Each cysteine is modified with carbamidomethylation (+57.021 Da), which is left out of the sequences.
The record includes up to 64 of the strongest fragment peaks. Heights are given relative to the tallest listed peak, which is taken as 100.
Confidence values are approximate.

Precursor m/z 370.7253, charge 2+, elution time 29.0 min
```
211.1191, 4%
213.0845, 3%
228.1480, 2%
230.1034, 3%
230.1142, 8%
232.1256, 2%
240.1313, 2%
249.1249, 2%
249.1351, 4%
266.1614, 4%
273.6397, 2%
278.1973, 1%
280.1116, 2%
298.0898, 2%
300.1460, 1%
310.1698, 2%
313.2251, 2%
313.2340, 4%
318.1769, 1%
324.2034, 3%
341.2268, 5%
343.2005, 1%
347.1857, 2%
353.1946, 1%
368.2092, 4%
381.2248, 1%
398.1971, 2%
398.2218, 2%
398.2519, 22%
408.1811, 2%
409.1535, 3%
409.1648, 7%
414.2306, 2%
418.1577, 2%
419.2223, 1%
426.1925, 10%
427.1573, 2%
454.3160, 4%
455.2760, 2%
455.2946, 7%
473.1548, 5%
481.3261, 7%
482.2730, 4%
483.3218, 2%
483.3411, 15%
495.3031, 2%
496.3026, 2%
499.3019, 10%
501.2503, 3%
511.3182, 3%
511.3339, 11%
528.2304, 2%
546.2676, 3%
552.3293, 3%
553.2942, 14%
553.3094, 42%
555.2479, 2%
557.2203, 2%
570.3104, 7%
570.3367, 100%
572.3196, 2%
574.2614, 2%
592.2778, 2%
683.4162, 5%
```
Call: GIARPNL
Probability: 50%
Next best: GIARPNI (50%)
Leucine and isoleucine cannot be told apart here.
Measured neutral mass: 739.436 Da
Peak annotations under the best match: 228.1480 internal AR, 343.2005 y(3), 381.2248 b(4)-NH3, 398.2519 b(4), 482.2730 y(4)-NH3, 495.3031 b(5), 499.3019 y(4), 553.3094 y(5)-NH3, 570.3367 y(5), 683.4162 y(6)

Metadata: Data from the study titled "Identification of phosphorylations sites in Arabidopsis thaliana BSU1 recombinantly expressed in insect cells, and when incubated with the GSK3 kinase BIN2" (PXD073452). The sample was obtained from Arabidopsis thaliana. The sample was digested using chymotrypsin.